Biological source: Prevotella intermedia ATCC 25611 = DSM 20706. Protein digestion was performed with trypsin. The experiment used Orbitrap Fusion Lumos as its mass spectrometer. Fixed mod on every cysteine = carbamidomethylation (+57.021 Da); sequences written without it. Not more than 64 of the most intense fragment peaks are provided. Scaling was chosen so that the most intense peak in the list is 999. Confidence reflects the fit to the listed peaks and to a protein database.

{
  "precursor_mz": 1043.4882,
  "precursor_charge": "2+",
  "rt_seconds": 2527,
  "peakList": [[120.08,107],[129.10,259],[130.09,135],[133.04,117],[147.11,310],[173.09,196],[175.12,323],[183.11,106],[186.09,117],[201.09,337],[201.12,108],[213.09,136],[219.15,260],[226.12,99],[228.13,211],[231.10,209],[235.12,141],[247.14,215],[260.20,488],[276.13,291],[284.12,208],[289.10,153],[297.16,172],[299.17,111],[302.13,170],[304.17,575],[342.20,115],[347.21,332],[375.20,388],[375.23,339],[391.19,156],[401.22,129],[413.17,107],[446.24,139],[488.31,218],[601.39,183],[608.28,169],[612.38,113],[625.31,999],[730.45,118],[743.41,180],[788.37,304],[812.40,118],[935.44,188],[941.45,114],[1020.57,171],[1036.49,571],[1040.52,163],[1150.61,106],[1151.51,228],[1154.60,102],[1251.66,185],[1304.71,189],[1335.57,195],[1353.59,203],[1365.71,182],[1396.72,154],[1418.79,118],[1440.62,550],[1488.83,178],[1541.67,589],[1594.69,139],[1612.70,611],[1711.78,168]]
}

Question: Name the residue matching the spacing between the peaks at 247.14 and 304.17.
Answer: It works out to 57.03, which fits glycine (G) (residue mass 57.02).

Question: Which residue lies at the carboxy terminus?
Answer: Arginine, i.e. R.

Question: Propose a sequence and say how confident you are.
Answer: VFGAVATSW[Oxidation]DTFYPHSER 90%

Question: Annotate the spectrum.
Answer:
- F immonium, 120.08
- AT internal, 173.09
- y1, 175.12
- a2, 219.15
- GAV internal, 228.13
- PH internal, 235.12
- b2, 247.14
- FGA internal, 276.13
- GAVA internal, 299.17
- b3, 304.17
- a4, 347.21
- b4, 375.20
- y3, 391.19
- y5-NH3, 608.28
- y5, 625.31
- y6, 788.37
- y7, 935.44
- y8, 1036.49
- y9, 1151.51
- y10-H2O, 1335.57
- y10, 1353.59
- y11, 1440.62
- y12, 1541.67
- y13-H2O, 1594.69
- y13, 1612.70
- y14, 1711.78

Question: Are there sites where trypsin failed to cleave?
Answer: No missed sites.

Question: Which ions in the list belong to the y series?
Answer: y1, y3, y5, y6, y7, y8, y9, y10, y11, y12, y13 and y14.